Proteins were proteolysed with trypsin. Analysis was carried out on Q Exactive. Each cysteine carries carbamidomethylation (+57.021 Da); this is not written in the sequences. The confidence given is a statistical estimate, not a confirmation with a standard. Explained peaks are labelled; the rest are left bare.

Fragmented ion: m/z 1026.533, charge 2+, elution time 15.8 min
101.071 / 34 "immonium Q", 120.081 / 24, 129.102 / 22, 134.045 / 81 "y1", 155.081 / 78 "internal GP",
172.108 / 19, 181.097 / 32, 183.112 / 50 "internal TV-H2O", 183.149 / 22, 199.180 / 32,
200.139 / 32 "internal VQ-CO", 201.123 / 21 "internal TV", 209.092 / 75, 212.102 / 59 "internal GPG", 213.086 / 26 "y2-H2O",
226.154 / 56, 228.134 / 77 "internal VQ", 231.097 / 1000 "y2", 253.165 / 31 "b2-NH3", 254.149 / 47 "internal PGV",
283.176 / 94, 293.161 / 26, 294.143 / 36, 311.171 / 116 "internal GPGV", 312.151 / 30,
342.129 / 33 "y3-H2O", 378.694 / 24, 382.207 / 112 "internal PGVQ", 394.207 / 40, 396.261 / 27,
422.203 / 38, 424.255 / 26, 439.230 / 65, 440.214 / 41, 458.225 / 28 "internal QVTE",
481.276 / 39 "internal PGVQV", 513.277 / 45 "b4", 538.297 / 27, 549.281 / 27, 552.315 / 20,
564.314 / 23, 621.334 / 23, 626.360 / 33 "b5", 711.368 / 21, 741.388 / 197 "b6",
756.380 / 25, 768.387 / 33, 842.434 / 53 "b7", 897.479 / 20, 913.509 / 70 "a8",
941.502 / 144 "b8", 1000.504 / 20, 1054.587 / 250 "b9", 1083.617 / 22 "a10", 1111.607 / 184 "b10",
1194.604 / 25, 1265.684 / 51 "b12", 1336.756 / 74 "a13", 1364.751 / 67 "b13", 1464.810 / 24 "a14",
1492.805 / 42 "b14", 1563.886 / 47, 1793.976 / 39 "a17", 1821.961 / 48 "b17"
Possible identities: {"LRNELDTVLGPGVQVTEPD": "50%", "LRNEIDTVLGPGVQVTEPD": "50%"}